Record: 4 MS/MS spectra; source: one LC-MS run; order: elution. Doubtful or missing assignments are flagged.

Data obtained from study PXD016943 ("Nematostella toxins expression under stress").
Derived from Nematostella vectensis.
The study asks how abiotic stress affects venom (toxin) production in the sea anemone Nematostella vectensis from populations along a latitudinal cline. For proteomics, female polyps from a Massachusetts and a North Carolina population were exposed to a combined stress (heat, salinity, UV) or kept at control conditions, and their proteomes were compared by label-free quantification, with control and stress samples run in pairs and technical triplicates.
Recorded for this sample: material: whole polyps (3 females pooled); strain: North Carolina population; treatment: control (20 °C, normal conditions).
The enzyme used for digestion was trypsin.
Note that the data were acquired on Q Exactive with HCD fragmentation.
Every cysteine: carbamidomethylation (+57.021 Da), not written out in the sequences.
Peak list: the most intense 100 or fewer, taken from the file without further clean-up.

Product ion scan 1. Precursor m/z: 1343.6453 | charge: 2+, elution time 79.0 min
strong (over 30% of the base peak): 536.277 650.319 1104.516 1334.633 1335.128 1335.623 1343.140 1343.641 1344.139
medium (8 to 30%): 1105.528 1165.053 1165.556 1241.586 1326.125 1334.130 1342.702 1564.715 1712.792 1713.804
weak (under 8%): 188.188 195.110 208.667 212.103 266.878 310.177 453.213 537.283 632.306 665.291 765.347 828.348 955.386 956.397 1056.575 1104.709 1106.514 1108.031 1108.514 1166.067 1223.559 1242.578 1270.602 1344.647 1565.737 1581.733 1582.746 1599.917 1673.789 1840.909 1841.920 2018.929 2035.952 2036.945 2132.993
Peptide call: QIDNPNYKGEWVHPEIDNPEYK via the M+1 peak - probable
Elemental formula: C121H173N31O39; Taxon: Nematostella vectensis; Observed mass: 2685.276 Da (M+1 peak); Residues the ladder does not order: Q1-D3, P5-Y7, G9-V12, P14-I16, P19-E20, Y21-K22
Annotated peaks:
310.177: y2
536.277: y4
650.319: y5
765.347: y6
1104.516: y9
1241.586: y10
1712.792: y14
1840.909: y15
1108.031: y18++
1165.053: y19++
1581.733: b13
2035.952: b17
632.306: y5-H2O
1223.559: y10-H2O
1270.602: y21-NH3++
453.213: b4-H2O
665.291: b6-NH3
828.348: b7-NH3
1564.715: b13-NH3
2018.929: b17-NH3
2132.993: b18-NH3
1334.130: p-H2O++
1334.633: p-NH3++
1343.140: p++
212.103: int. NP
537.283: y4 iso1
1105.528: y9 iso1
1165.556: y19++ iso1
1166.067: y19++ iso2
1242.578: y10 iso1
1335.128: p-NH3++ iso1
1335.623: p-NH3++ iso2
1343.641: p++ iso1
1344.139: p++ iso2
1344.647: p++ iso3
1582.746: b13 iso1
1713.804: y14 iso1
1841.920: y15 iso1
2036.945: b17 iso1

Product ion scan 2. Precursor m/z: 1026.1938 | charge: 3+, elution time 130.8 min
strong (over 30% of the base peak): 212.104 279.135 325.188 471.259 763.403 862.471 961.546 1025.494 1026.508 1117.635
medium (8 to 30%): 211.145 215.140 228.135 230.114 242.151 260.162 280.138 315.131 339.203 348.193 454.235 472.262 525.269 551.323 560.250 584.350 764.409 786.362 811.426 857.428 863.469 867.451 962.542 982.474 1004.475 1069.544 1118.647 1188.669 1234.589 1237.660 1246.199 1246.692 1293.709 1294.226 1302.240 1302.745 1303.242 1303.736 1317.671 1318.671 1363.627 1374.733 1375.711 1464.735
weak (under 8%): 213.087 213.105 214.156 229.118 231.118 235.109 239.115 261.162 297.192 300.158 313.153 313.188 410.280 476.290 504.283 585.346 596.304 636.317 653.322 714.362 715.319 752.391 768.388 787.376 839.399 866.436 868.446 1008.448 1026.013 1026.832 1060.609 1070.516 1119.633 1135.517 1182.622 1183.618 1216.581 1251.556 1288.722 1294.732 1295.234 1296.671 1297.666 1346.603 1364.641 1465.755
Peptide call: SISDPNTAAFMVEPIQGEAGVVVPDAGYLK via the M+1 peak - probable
Elemental formula: C137H215N33O45S; Taxon: Nematostella vectensis; Observed mass: 3075.560 Da (M+1 peak); Residues the ladder does not order: S1-A8, A9-F10, P14-Q16, G17-E18, P24-D25, A26-K30
Annotated peaks:
551.323: y5
763.403: y7
862.471: y8
961.546: y9
1060.609: y10
1117.635: y11
1188.669: y12
1374.733: y14
786.362: b8
1004.475: b10
1135.517: b11
1234.589: b12
1363.627: b13
839.399: b9-H2O
1216.581: b12-H2O
1346.603: b13-NH3
260.162: a3
228.135: int. AGV
313.153: int. PNT
315.131: int. QGE
339.203: int. PIQ
525.269: int. PIQGE
596.304: int. PIQGEA
261.162: a3 iso1
764.409: y7 iso1
863.469: y8 iso1
962.542: y9 iso1
1118.647: y11 iso1
1364.641: b13 iso1

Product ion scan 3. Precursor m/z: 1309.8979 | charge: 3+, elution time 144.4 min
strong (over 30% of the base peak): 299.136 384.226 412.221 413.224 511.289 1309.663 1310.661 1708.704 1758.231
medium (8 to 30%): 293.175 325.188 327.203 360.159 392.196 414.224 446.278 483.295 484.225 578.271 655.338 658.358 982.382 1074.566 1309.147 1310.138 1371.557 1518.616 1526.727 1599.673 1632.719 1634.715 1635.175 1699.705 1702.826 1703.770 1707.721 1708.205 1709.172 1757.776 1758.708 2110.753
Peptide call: SPNIVFADSDMDYAVEMAHEALFFNQGQCCSAGSR via the M+3 peak - possible
Observed mass: 3926.672 Da (M+3 peak)
Annotated peaks:
982.382: y9
1371.557: y12
1518.616: y13
299.136: b3
412.221: b4
511.289: b5
658.358: b6
384.226: a4
483.295: a5
325.188: int. PNI
327.203: int. NIV
360.159: int. VEM
413.224: b4 iso1
414.224: b4 iso2

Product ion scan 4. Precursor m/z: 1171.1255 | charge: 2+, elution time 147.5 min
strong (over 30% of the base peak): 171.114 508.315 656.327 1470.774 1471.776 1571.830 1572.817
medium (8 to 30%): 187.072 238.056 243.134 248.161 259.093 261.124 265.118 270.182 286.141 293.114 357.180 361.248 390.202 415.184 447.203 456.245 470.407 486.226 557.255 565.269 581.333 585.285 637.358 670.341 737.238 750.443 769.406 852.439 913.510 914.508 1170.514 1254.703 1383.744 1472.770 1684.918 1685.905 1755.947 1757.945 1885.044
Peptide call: AVVGEEALTSEDLLYLEFLTK via the M+1 peak - confident
Elemental formula: C107H170N22O36; Taxon: Nematostella vectensis; Observed mass: 2340.236 Da (M+1 peak); Residues the ladder does not order: A1-V2, G4-E5, D12-L14, T20-K21
Annotated peaks:
248.161: y2
361.248: y3
508.315: y4
637.358: y5
750.443: y6
913.510: y7
1254.703: y10
1383.744: y11
1470.774: y12
1571.830: y13
1684.918: y14
1755.947: y15
171.114: b2
270.182: b3
456.245: b5
585.285: b6
656.327: b7
769.406: b8
852.439: b9-H2O
187.072: int. GE
243.134: int. LE
259.093: int. EE
286.141: int. VGE
390.202: int. LEF
415.184: int. VGEE
914.508: y7 iso1
1471.776: y12 iso1
1472.770: y12 iso2